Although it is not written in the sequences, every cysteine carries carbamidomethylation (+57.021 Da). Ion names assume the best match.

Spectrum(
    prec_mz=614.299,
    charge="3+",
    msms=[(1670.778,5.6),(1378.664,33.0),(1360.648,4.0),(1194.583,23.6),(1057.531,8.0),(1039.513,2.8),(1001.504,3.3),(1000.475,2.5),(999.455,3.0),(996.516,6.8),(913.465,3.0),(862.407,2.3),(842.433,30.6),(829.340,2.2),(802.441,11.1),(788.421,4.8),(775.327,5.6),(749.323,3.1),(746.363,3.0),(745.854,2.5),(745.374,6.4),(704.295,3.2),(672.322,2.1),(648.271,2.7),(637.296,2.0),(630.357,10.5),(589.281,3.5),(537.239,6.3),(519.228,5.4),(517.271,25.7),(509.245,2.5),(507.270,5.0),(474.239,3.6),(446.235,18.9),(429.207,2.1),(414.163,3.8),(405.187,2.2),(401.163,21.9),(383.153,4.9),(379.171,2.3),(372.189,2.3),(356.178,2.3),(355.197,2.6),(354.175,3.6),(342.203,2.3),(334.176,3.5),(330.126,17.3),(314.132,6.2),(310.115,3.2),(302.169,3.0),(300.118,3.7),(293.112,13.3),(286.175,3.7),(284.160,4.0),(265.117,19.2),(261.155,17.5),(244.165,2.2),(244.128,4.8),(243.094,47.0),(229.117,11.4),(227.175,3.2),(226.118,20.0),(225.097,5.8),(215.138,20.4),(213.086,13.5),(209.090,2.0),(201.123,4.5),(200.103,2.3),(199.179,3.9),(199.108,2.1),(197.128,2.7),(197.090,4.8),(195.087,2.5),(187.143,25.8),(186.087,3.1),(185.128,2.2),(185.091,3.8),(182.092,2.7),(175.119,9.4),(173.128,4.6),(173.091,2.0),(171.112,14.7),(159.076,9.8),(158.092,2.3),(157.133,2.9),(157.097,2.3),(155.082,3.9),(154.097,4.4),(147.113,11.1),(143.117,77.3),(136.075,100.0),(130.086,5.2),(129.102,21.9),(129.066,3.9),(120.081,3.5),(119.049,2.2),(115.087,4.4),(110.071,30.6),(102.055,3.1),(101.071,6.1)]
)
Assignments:
136.08 immonium Y
143.12 a2
1378.66 y14
110.07 immonium H
842.43 y8
517.27 y5
1194.58 y12
129.10 y1-H2O
265.12 int(YE-CO)
446.24 y4
261.16 y2
171.11 b2
213.09 int(PD)
293.11 int(YE)
229.12 int(DI)
147.11 y1
630.36 y6
159.08 int(SA)
1057.53 y11
745.37 y7
537.24 int(PSHGSA)
314.13 int(EPS)
101.07 immonium Q
225.10 int(SH)
1670.78 y16
130.09 y1-NH3
244.13 y2-NH3
201.12 int(DI-CO)
1360.65 y14-H2O
129.07 int(AG)
185.09 int(PS)
334.18 b3
589.28 y12-NH3^2
102.06 immonium E
186.09 int(GQ)
999.46 b10
913.47 y9
157.13 int(IA-CO)
1039.51 y11-H2O
195.09 int(HG)
745.85 y15-NH3^2
158.09 int(GQ-CO)
379.17 int(PSHG)
157.10 int(PS-CO)
372.19 y3-NH3
185.13 int(IA)
429.21 y4-NH3
Rank 1: GLYEPSHGSAPDIAGQNK
Reliability: secure, 99%
Alternatives: none close
Modifications: none; Explained intensity: 65%; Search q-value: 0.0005

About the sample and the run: Digestion enzyme: trypsin. The spectra were recorded on Q Exactive. The peak lists were processed by MaxQuant, which moves fragments of known charge to their 1+ m/z.